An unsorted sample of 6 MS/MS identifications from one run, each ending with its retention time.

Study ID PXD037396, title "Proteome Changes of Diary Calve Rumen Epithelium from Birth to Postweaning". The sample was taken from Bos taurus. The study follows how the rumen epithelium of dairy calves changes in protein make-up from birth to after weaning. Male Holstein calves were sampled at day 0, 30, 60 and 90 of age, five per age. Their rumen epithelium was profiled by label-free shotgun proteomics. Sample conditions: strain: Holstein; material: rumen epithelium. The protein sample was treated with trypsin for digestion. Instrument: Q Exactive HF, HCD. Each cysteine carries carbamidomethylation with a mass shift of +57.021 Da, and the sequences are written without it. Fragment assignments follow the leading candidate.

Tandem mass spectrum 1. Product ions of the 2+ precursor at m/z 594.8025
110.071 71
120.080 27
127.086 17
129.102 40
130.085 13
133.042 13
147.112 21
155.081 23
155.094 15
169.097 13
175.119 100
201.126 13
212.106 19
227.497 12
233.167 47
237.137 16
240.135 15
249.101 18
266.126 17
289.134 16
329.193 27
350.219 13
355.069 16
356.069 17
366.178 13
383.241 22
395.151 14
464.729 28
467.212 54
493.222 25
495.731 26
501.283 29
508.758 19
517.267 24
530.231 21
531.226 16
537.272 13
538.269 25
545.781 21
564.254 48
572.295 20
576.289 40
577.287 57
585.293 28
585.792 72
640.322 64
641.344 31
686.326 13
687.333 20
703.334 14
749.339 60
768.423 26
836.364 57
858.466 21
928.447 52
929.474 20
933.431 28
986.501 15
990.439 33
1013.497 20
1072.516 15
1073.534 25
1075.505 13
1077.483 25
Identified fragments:
  110.071 imm H
  120.080 imm F
  129.102 y1-H2O
  130.085 y1-NH3
  133.042 imm C(cam)
  147.112 y1
  233.167 a2
  383.241 y3
  395.151 int PCH
  464.729 y7++
  538.269 y8++
  585.792 parent-H2O++
  640.322 y5
  768.423 y6
  928.447 y7
  1075.505 y8
Sequence: LFCKPCHVK
Match confidence: near certain, 99%
Runners-up: n/a
Probably co-isolated: LSGPSGQAGTCR (2+), giving y1 175.119, y4 493.222, y5 564.254, y7 749.339, y8 836.364, y10 990.439
Retention time: 9.5 min

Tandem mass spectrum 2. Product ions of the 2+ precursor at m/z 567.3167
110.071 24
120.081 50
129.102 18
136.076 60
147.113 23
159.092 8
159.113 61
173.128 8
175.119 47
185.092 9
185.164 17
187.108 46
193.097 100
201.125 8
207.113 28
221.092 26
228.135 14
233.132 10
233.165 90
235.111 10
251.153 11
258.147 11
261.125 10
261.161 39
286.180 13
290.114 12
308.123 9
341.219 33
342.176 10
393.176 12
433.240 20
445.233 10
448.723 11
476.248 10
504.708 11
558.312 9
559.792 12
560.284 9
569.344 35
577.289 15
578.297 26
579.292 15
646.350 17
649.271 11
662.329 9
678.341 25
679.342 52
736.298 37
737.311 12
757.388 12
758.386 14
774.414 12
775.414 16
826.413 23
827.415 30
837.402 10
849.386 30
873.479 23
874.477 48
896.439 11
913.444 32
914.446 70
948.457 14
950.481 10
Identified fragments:
  120.081 imm F
  129.102 y1-H2O
  147.113 y1
  233.165 a2
  258.147 y2-NH3
  261.161 b2
  341.219 int IVQ
  342.176 int VQN
  433.240 y4
  558.312 parent-H2O++
  646.350 y6
  757.388 y7-NH3
  774.414 y7
  873.479 y8
Sequence: FIVQNVSAQK
Match confidence: near certain, 99%
Runners-up: n/a
Retention time: 22.6 min

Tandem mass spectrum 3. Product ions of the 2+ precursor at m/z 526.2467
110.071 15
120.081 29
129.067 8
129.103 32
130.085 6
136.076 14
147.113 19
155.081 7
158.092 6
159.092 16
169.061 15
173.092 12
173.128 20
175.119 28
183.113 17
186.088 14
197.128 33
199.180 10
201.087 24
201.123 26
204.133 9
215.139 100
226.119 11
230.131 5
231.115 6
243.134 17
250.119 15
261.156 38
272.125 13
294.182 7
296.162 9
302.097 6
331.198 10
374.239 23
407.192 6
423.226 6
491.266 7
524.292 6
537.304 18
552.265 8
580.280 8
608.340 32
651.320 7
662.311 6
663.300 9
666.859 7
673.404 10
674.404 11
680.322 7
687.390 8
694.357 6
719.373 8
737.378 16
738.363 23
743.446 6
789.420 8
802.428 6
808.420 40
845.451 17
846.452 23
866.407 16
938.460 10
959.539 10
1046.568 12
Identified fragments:
  120.081 imm F
  129.103 y1-H2O
  130.085 y1-NH3
  147.113 y1
  158.092 a2
  159.092 imm W
  169.061 b2-NH3
  186.088 b2
  294.182 y2
  423.226 y3
  552.265 y4
  662.311 y5-H2O
  663.300 y5-NH3
  680.322 y5
  866.407 y6
Sequence: GQWQEEFK
Match confidence: near certain, 99%
Runners-up: n/a
Retention time: 26.3 min

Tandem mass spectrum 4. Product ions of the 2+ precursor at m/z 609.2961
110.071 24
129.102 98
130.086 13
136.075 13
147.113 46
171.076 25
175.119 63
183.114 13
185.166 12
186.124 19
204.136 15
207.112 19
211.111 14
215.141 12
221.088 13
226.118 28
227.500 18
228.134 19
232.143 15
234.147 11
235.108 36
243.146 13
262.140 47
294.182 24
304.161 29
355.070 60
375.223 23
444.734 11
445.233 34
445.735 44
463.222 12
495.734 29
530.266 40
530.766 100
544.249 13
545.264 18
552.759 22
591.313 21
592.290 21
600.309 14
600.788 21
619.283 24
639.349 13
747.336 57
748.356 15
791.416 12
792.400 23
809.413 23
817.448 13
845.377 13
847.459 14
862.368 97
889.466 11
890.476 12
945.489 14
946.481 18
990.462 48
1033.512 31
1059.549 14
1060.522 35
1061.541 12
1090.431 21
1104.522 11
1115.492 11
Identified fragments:
  175.119 y1
  228.134 b2
  304.161 y2
  495.734 y7++
  544.249 y8-NH3++
  552.759 y8++
  600.788 parent-NH3++
  619.283 y4
  747.336 y5
  862.368 y6
  990.462 y7
Sequence: LNKDQWEER
Match confidence: near certain, 99%
Runners-up: n/a
Retention time: 13.8 min

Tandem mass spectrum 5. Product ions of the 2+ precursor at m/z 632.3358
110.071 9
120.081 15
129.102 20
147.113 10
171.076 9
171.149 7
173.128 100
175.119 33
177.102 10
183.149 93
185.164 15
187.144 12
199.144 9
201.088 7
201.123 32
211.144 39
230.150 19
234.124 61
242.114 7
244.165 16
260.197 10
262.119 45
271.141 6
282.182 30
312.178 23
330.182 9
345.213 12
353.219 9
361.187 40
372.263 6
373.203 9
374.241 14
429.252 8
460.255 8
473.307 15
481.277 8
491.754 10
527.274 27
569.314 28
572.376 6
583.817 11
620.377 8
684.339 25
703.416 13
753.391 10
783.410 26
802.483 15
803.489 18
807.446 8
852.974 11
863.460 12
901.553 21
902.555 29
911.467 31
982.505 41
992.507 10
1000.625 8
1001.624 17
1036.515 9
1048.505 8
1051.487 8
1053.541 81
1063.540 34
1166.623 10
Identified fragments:
  120.081 imm F
  129.102 y1-H2O
  147.113 y1
  173.128 a2
  201.123 b2
  244.165 a3
  260.197 y2
  374.241 y3
  473.307 y4
  620.377 y5
  863.460 y7
  992.507 y8
  1063.540 y9
Sequence: TVAENEFVNLK
Match confidence: near certain, 99%
Runners-up: n/a
Probably co-isolated: NFVVVMVTKPK (2+), giving b2 262.119, b3 361.187, y3 372.263, b4 460.255, y5 572.376, y6 703.416, y7 802.483, y8 901.553, y9 1000.625
Retention time: 33.1 min

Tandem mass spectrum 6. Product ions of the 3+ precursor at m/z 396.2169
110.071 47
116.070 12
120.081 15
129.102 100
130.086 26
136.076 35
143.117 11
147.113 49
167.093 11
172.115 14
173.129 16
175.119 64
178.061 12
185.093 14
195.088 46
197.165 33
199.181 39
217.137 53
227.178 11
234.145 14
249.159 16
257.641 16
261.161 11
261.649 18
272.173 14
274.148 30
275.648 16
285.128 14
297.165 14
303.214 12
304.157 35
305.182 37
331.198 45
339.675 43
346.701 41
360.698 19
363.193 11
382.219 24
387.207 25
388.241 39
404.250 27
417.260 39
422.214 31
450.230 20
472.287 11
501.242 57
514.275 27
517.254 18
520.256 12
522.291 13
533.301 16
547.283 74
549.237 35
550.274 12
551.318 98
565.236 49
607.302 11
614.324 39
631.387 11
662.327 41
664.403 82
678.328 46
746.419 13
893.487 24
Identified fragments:
  110.071 imm H
  120.081 imm F
  129.102 a2
  175.119 y1
  303.214 y2
  363.193 y9+++
  417.260 y3
  631.387 y5
  746.419 y6
  893.487 y7
Sequence: VGHFDTLNKR
Match confidence: near certain, 99%
Runners-up: n/a
Probably co-isolated: KIFVGTK (2+), giving y1 147.113, y3 305.182, y4 404.250, y5 551.318, y6 664.403
Retention time: 11.0 min